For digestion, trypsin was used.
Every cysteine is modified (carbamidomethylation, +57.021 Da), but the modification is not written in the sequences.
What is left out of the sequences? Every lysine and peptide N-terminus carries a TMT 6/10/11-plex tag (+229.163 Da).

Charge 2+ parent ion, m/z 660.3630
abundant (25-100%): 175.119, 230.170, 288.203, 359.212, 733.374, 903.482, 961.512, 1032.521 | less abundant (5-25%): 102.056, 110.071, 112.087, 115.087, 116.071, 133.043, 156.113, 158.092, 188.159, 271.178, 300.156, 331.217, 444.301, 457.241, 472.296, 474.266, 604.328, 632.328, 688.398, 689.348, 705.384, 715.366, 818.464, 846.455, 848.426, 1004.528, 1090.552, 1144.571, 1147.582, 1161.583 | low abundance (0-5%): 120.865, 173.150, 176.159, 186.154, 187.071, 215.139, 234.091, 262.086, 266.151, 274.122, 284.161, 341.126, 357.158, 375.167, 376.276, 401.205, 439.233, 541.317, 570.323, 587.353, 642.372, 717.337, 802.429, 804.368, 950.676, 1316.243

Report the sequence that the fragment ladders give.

From precursor m/z 660.3630 and charge 2+, the neutral mass comes to 1318.711 Da.

With water plus a proton (19.018) as the starting point, the y ladder from the C-terminus reads:
y1 175.119: +156.101 = R
y2 288.203: +113.084 = L/I
y? 474.266: +186.063 = a gap that could be W, or A + D, or E + G
y? 587.353: +113.087 = L/I
y? 688.398: +101.045 = T
y? 848.426: +160.028 = C(+57.02)
y? 961.512: +113.086 = L/I
Remainder from the last y ion to MH+: 358.21 = E with the terminal +229.16

The b series is read from the N-terminus and starts from a proton (1.007):
b1 359.212: +358.205 = E with the terminal +229.16
b2 472.296: +113.084 = L/I
b3 632.328: +160.032 = C(+57.02)
b4 733.374: +101.046 = T
b5 846.455: +113.081 = L/I
b6 903.482: +57.027 = G
b7 1032.521: +129.039 = E
Interval from the last b ion to the full peptide (MH+ less H2O): 269.19 = a gap that could be L/I + R

The spectrum is assigned to ELCTLGELR, calculated mass 1318.712 Da. The mass differences alone cannot distinguish L from I.

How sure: almost certain, 99%
What each peak is: 102.056 = immonium E | 112.087 = immonium R-NH3 | 133.043 = immonium C(cam) | 158.092 = y1-NH3 | 175.119 = y1 | 187.071 = int. GE | 215.139 = int. TL | 230.170 = tag ion | 234.091 = int. CT-CO | 262.086 = int. CT | 271.178 = y2-NH3 | 274.122 = int. LC | 288.203 = y2 | 300.156 = int. LGE | 331.217 = a1 | 357.158 = int. LCT-H2O | 359.212 = b1 | 375.167 = int. LCT | 401.205 = int. TLGE | 444.301 = a2 | 457.241 = y4-NH3 | 472.296 = b2 | 474.266 = y4 | 570.323 = y5-NH3 | 587.353 = y5 | 604.328 = a3 | 632.328 = b3 | 688.398 = y6 | 705.384 = a4 | 715.366 = b4-H2O | 733.374 = b4 | 818.464 = a5 | 846.455 = b5 | 848.426 = y7 | 903.482 = b6 | 961.512 = y8 | 1004.528 = a7 | 1032.521 = b7